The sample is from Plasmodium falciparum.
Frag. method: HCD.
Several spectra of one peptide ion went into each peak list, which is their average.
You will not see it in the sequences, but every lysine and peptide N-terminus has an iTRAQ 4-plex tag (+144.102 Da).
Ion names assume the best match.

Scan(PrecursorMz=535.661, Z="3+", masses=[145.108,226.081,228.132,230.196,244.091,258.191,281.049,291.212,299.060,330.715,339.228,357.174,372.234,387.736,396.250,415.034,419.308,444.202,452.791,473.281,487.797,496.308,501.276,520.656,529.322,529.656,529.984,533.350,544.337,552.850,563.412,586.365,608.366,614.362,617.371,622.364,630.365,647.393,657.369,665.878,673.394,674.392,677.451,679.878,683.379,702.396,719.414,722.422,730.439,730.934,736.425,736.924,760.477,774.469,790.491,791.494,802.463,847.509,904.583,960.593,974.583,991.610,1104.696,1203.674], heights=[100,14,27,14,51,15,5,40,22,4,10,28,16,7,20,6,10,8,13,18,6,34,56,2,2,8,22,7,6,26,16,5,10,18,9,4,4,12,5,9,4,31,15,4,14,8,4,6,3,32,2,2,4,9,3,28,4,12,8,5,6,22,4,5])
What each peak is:
mz,ion
291.212,y1
563.412,y2
677.451,y3
339.228,y3(2+)
791.494,y4
396.250,y4(2+)
904.583,y5
452.791,y5(2+)
991.610,y6
496.308,y6(2+)
1104.696,y7
552.850,y7(2+)
617.371,y8(2+)
674.392,y9(2+)
258.191,b1
372.234,b2
501.276,b3
614.362,b4
330.715,y3-17(2+)
774.469,y4-17
387.736,y4-17(2+)
974.583,y6-17
487.797,y6-17(2+)
544.337,y7-17(2+)
608.366,y8-18(2+)
665.878,y9-17(2+)
683.379,b5-18
230.196,a1
473.281,a3
586.365,a4
529.656,prec-18(3+)
529.984,prec-17(3+)
226.081,int NE-18
228.132,int IN
244.091,int NE
357.174,int NEI
444.202,int NEIS
145.108,cleaved tag
Peptide candidates: {"INEISINNKK": "99%"}
Elemental formula: C62[13C]9H125N18[15N]3O20 | Theoretical neutral mass: 1603.9623 Da | Share of listed intensity explained: 81% | Protein: Aminopeptidase N (M1AAP, O96935) | Protein positions: 253-262 | Organism: Plasmodium falciparum